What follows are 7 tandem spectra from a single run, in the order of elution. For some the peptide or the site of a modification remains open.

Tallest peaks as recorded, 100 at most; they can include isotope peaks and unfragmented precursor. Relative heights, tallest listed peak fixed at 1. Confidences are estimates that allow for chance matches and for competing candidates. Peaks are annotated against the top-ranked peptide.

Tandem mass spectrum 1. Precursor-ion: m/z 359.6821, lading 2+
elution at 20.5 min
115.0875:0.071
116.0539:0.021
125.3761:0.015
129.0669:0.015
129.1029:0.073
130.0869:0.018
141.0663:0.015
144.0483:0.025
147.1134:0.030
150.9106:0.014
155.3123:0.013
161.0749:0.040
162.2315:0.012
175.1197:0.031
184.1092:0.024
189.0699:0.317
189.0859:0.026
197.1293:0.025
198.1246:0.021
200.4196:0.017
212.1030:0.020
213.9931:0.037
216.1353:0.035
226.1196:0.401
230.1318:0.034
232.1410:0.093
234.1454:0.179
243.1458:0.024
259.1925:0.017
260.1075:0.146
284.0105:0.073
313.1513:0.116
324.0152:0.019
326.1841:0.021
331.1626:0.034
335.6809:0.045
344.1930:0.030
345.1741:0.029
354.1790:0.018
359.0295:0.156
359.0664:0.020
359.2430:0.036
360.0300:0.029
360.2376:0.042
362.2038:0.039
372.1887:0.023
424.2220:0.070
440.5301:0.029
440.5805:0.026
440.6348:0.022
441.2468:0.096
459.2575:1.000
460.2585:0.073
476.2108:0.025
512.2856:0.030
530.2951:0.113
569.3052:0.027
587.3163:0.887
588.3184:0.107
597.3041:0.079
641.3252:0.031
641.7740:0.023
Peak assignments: y1 147.11, y2 234.15, y3 362.20, y4 459.26, y4(2+) 230.13, y5 530.30, y6 587.32, b2 189.07, b3 260.11, y1-H2O 129.10, y1-NH3 130.09, y2-H2O 216.14, y3-H2O 344.19, y3-NH3 345.17, y4-H2O 441.25, y5-H2O 512.29, y6-H2O 569.31, a2 161.07, internal-GA 129.07, internal-PQ-CO 198.12, internal-PQ 226.12, internal-PQS 313.15, internal-GAPQ 354.18, y4 iso1 460.26, y6 iso1 588.32
Top hit: MGAPQSK [0.99]
Modifications: none
Protein match: Stromal membrane-associated protein 1 (SMAP1, Q8IYB5)
Location: 402-408
Species: Homo sapiens

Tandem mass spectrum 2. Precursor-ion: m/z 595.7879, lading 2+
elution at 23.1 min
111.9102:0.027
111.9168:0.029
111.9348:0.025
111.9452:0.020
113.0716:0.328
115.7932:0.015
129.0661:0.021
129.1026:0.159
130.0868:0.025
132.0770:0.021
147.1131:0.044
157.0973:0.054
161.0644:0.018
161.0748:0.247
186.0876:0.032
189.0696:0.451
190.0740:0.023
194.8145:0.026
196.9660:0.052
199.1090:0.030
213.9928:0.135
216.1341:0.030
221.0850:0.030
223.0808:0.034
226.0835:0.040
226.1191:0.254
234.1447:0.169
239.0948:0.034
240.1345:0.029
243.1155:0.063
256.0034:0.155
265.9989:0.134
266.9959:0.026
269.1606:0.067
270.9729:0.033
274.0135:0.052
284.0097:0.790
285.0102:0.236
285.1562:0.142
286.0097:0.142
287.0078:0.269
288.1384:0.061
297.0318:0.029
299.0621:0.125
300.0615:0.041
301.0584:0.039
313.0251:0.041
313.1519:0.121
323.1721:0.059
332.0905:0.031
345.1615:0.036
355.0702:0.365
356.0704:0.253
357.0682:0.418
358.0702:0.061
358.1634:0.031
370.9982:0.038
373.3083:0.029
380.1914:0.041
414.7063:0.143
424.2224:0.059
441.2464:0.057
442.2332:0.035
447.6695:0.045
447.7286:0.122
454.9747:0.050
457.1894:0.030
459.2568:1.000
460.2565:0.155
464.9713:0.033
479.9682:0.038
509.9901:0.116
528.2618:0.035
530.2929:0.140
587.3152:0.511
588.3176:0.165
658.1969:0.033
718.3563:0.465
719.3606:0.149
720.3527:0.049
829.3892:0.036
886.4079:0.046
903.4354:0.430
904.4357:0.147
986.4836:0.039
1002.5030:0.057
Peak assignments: y1 147.11, y2 234.14, y4 459.26, y5 530.29, y6 587.32, y7 718.36, y9 903.44, y10 1002.50, b2 189.07, b3 288.14, b4 345.16, y1-H2O 129.10, y1-NH3 130.09, y2-H2O 216.13, y4-H2O 441.25, y4-NH3 442.23, y6-H2O(2+) 285.16, y8-NH3 829.39, y8-H2O(2+) 414.71, y9-NH3 886.41, a2 161.07, internal-GA 129.07, internal-VG 157.10, internal-GQ 186.09, internal-PQ 226.12, internal-PQS 313.15, b2 iso1 190.07, y4 iso1 460.26, y6 iso1 588.32, y7 iso1 719.36, y9 iso1 904.44
Top hit: GMVGQMGAPQSK [0.99]
Modifications: none
Protein match: Stromal membrane-associated protein 1 (SMAP1, Q8IYB5)
Location: 397-408
Species: Homo sapiens

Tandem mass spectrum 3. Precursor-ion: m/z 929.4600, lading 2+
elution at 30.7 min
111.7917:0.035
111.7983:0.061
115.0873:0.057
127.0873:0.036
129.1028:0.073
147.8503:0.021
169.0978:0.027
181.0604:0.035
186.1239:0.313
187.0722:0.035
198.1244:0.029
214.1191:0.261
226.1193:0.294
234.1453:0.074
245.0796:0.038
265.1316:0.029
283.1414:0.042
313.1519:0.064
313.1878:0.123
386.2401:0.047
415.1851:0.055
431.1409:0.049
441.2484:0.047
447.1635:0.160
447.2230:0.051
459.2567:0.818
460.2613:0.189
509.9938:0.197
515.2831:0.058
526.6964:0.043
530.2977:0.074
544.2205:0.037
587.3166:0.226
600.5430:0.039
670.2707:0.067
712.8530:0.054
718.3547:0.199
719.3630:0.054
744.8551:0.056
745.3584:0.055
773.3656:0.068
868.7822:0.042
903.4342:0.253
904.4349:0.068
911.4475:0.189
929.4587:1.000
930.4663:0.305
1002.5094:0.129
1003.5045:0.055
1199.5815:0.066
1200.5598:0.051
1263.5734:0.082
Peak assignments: y2 234.15, y4 459.26, y5 530.30, y6 587.32, y7 718.35, y9 903.43, y10 1002.51, y13 1263.57, y15(2+) 744.86, y16(2+) 773.37, b2 214.12, b3 313.19, y1-H2O 129.10, y4-H2O 441.25, y13-CH4SO 1199.58, y15-CH4SO(2+) 712.85, a2 186.12, parent(2+) 929.46, internal-AP 169.10, internal-PQ-CO 198.12, internal-PQ 226.12, internal-GPQ 283.14, internal-PQS 313.15, y4 iso1 460.26, y7 iso1 719.36, y15(2+) iso1 745.36, y9 iso1 904.43, y10 iso1 1003.50
Top hit: NVVGPQGGM[Oxidation]VGQMGAPQSK [0.90]
Modifications: oxidation on M9
Protein match: Stromal membrane-associated protein 1 (SMAP1, Q8IYB5)
Location: 390-408
Species: Homo sapiens

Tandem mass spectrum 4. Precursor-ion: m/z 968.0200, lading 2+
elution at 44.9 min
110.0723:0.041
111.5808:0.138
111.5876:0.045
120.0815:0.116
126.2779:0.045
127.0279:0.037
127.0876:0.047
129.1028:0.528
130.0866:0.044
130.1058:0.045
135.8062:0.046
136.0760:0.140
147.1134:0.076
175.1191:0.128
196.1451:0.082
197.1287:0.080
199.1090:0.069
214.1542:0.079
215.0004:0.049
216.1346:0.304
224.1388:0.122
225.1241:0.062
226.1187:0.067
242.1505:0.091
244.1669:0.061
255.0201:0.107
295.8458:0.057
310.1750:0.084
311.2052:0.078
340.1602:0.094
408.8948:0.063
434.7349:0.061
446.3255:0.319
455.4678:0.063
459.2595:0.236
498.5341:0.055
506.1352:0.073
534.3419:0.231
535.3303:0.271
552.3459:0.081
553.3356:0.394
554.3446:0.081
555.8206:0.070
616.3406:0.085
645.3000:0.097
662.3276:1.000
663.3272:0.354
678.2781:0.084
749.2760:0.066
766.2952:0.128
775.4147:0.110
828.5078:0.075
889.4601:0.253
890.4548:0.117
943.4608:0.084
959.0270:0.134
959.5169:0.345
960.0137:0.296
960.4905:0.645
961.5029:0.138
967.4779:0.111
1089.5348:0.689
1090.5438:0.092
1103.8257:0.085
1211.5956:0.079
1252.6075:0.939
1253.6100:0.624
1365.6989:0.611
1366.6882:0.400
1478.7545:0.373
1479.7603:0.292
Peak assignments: y1 175.12, y5 662.33, y6 775.41, y7 889.46, y8 960.49, y9 1089.53, y10 1252.61, y11 1365.70, y12 1478.75, y5-NH3 645.30, y8-NH3 943.46, b5-NH3 553.34, b7-H2O 828.51, parent-H2O(2+) 959.03, parent-NH3(2+) 959.52, imm. F 120.08, imm. Y 136.08, y5 iso1 663.33, parent-NH3(2+) iso1 960.01, y9 iso1 1090.54, y10 iso1 1253.61, y12 iso1 1479.76
Top hit: TKARLLYEANLPENFR [0.90]
Modifications: none
Protein match: Stromal membrane-associated protein 1 (SMAP1, Q8IYB5)
Location: 92-107
Species: Homo sapiens

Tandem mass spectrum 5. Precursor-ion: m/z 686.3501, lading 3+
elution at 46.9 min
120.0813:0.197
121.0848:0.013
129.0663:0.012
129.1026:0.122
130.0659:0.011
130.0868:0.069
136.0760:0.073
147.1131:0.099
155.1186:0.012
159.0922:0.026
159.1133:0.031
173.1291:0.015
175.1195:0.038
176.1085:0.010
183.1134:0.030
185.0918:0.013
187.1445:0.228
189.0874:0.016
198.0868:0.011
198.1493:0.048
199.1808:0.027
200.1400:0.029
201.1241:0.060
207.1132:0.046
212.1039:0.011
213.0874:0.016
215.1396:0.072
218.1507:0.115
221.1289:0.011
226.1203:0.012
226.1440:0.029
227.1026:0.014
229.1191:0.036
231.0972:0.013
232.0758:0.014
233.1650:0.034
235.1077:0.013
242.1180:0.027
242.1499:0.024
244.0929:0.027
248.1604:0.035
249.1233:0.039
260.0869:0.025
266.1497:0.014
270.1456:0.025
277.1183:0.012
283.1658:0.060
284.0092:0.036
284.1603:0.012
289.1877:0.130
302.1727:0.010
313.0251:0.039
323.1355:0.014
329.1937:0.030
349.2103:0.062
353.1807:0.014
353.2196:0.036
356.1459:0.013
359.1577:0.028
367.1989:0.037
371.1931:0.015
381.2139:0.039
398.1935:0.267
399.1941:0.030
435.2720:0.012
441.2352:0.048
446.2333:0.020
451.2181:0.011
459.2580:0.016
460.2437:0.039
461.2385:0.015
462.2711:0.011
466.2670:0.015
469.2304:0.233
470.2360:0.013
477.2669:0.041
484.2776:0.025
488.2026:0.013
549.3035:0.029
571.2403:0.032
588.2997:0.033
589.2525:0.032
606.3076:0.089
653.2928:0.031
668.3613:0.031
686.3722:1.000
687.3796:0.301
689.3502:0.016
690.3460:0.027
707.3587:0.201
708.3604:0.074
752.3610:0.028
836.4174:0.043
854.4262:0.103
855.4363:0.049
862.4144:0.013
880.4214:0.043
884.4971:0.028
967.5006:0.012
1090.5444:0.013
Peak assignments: y1 147.11, y2 248.16, y3 349.21, y4 477.27, y5 606.31, y6 707.36, y7 854.43, y8 967.50, b2 215.14, b3 302.17, b9 862.41, y1-H2O 129.10, y1-NH3 130.09, y4-H2O 459.26, y4-NH3 460.24, y5-H2O 588.30, y6-H2O 689.35, y7-H2O 836.42, b3-H2O 284.16, b5-H2O 484.28, a2 187.14, internal-SGD 260.09, internal-TEQ 359.16, imm. F 120.08, imm. F iso1 121.08, y6 iso1 708.36, y7 iso1 855.44
Top hit: TLSTVTSGDLDLFTEQTTK [0.99]
Modifications: none
Protein match: Stromal membrane-associated protein 1 (SMAP1, Q8IYB5)
Location: 273-291
Species: Homo sapiens

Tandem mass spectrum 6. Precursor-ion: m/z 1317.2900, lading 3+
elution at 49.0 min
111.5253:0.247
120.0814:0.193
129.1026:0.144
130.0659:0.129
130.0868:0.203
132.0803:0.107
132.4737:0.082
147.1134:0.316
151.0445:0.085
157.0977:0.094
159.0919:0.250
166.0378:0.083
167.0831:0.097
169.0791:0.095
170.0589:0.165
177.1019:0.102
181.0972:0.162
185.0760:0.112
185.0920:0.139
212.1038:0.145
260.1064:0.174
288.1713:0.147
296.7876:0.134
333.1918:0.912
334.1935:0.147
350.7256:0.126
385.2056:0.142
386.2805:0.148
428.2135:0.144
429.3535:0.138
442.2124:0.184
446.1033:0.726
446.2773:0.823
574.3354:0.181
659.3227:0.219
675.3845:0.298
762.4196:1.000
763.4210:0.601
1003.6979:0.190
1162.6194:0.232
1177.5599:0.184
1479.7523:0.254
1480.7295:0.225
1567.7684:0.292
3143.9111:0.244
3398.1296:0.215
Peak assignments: y1 147.11, y2 333.19, y3 446.28, y4 574.34, y5 675.38, y6 762.42, y10 1162.62, y14 1480.73, y15 1567.77, b3 260.11, y1-H2O 129.10, y1-NH3 130.09, b2-H2O 185.08, internal-PS-CO 157.10, internal-PS-H2O 167.08, internal-PS 185.09, imm. F 120.08, imm. W 159.09, y2 iso1 334.19, y6 iso1 763.42
Top hit: MAGMSISSATPTAGFGQPSSTTAGWSGSSSGQ[Deamidated]TLSTQLWK [0.55] / MAGMSISSATPTAGFGQPSSTTAGWSGSSSGQTLSTQLWK isolated at M+1 [0.35]
Protein match: Stromal membrane-associated protein 1 (SMAP1, Q8IYB5)
Location: 428-467
Species: Homo sapiens

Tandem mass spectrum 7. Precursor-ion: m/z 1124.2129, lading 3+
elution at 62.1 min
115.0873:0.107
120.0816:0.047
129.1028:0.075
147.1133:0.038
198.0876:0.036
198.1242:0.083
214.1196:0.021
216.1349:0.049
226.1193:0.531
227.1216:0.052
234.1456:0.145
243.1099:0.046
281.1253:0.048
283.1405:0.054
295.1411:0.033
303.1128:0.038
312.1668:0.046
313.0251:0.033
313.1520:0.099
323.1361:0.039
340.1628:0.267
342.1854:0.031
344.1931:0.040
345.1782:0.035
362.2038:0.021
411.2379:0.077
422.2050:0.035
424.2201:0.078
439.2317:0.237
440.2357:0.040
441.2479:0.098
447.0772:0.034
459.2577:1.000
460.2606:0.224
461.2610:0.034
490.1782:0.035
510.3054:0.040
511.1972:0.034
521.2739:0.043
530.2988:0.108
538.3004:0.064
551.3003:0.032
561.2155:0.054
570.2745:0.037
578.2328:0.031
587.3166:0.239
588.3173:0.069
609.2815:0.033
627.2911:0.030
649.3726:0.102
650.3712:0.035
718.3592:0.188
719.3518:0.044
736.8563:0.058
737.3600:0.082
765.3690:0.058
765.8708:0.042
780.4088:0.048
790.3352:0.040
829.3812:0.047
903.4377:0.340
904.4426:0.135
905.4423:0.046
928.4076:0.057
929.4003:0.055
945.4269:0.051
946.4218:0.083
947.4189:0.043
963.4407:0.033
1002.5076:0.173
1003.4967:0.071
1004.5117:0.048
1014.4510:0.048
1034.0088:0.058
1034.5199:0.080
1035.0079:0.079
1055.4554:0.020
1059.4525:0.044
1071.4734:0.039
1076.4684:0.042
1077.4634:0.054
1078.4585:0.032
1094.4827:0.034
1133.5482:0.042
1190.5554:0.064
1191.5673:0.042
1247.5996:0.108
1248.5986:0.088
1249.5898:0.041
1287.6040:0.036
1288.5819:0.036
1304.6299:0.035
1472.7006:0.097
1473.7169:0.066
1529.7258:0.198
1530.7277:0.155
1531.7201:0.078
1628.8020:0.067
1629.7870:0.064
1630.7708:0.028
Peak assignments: y1 147.11, y2 234.15, y3 362.20, y4 459.26, y5 530.30, y6 587.32, y7 718.36, y9 903.44, y10 1002.51, y11 1133.55, y12 1190.56, y13 1247.60, y15 1472.70, y15(2+) 736.86, y16(2+) 765.37, y17 1628.80, y21(2+) 1034.01, b6 578.23, b10 963.44, b11 1094.48, b13 1304.63, b15 1529.73, y1-H2O 129.10, y2-H2O 216.13, y3-H2O 344.19, y3-NH3 345.18, y4-H2O 441.25, y8-NH3 829.38, b5-NH3 490.18, b6-NH3 561.22, b10-H2O 945.43, b10-NH3 946.42, b11-H2O 1076.47, b11-NH3 1077.46, b13-NH3 1287.60, internal-PQ-CO 198.12, internal-NV 214.12, internal-PQ 226.12, internal-QN 243.11, internal-GPQ 283.14, internal-PQS-H2O 295.14, internal-MGN 303.11, internal-PQS 313.15, internal-PQN 340.16, internal-MPL 342.19, internal-PQNV 439.23, internal-PQNVV 538.30, internal-PQGGMV 570.27, internal-PLPQNV 649.37, imm. F 120.08, internal-PQ iso1 227.12, internal-PQNV iso1 440.24, y4 iso1 460.26, y4 iso2 461.26, y6 iso1 588.32, internal-PLPQNV iso1 650.37, y15(2+) iso1 737.36, y16(2+) iso1 765.87, y9 iso1 904.44, y9 iso2 905.44, b10-NH3 iso1 947.42, b11-NH3 iso1 1078.46, y12 iso1 1191.57, y13 iso1 1248.60, b15 iso1 1530.73, b15 iso2 1531.72
Top hit: GFMGNAQTGVMPLPQNVVGPQGGMVGQMGAPQSK [0.99]
Modifications: none
Protein match: Stromal membrane-associated protein 1 (SMAP1, Q8IYB5)
Location: 375-408
Species: Homo sapiens

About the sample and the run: Taxon: Homo sapiens. Fragmentation was done with HCD.